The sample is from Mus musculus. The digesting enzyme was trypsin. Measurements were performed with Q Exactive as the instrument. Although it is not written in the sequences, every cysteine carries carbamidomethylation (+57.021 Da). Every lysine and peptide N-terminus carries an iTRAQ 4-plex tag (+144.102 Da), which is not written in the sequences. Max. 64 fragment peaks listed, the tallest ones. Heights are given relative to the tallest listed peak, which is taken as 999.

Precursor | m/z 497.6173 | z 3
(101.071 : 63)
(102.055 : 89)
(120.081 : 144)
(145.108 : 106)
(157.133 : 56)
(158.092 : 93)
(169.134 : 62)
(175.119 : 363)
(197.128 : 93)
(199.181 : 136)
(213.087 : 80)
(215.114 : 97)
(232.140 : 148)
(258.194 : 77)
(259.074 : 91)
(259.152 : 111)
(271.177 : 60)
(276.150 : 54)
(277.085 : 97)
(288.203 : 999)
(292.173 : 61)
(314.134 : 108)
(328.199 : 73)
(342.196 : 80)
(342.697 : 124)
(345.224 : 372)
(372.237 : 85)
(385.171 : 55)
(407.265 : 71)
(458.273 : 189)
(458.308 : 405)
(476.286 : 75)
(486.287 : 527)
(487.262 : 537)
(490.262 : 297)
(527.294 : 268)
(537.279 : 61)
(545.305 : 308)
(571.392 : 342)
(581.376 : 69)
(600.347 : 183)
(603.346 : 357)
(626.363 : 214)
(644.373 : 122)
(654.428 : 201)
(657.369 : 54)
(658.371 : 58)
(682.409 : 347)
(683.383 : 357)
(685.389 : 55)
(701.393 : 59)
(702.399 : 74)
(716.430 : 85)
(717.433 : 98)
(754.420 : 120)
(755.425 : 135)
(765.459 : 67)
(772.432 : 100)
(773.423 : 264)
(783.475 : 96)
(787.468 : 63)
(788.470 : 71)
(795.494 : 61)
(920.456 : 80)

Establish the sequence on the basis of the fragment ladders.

For the precursor at m/z 497.6173 in charge state 3+, the neutral mass is 1489.830 Da.

y ladder (C-terminus first), start = water + proton (19.018):
y1 175.119: +156.101 = R
y2 232.140: +57.021 = G
y3 345.224: +113.084 = L/I
y4 458.308: +113.084 = L/I
y5 571.392: +113.084 = L/I
Spacing between the final y ion and MH+: 919.45 = a gap that this step does not resolve

b series, read from the N-terminus, beginning at a proton (1.007):
b1 258.194: +257.187 = L/I with the terminal +144.10
b3 458.273: +200.079 = a gap that fits A + E (order open)
b4 545.305: +87.032 = S
b5 644.373: +99.068 = V
b6 773.423: +129.050 = E
b7 920.456: +147.033 = M(+15.99)

Reading, N- to C-terminus: L{200.079}SVEM[+15.9949]LLLGR (unresolved stretches are given as masses). Any L could be I.

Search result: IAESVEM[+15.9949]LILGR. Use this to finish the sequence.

200.079: AE, 200.080 by calculation
The peptide's calculated mass is 1489.830 Da.

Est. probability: 99%
Peak assignments:
ion	m/z
y(4)	458.31
y(3)	345.22
y(1)	175.12
y(5)	571.39
b(4)	545.31
b(4)-18	527.29
b(6)	773.42
b(5)-18	626.36
y(6)-64	654.43
b(3)	458.27
y(2)	232.14
b(5)	644.37
cleaved tag	145.11
y(2)-17	215.11
y(7)-64	783.48
y(1)-17	158.09
imm(E)	102.06
b(7)	920.46
b(1)	258.19
p-64(3+)	476.29
y(3)-17	328.20